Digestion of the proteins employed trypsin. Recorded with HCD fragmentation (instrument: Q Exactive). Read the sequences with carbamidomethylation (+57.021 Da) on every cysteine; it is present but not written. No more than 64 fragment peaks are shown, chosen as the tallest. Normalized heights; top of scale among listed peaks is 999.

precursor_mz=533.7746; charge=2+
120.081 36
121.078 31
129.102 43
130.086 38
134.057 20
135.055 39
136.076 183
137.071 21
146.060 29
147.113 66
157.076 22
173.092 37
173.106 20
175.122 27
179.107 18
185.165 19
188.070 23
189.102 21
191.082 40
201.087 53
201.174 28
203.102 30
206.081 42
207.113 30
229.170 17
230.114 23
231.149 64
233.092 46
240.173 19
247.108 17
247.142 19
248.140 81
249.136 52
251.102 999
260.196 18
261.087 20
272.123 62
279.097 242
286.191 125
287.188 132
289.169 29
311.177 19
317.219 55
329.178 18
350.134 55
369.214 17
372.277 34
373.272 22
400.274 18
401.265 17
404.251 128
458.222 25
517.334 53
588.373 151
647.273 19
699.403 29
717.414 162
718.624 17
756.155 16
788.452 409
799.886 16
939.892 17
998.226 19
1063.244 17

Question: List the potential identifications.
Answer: DYAEAISGIK (secure, 99%)

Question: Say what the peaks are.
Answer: 147.113 y1 | 260.196 y2 | 317.219 y3 | 404.251 y4 | 517.334 y5 | 588.373 y6 | 717.414 y7 | 788.452 y8 | 279.097 b2 | 350.134 b3 | 129.102 y1-18 | 130.086 y1-17 | 699.403 y7-18 | 261.087 b2-18 | 251.102 a2 | 173.092 internal AE-28 | 201.087 internal AE | 272.123 internal AEA | 136.076 immonium Y

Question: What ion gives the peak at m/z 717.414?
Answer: The peak at m/z 717.414 comes from y7, that is, the last 7 residues (EAISGIK), charge 1+.

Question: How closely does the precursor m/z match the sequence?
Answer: The computed m/z is 533.7744; the error is therefore +0.4 ppm.

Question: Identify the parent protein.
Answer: ribulose-phosphate 3-epimerase (LOC112284833, A0A2K1KCT1), residues 265 to 274.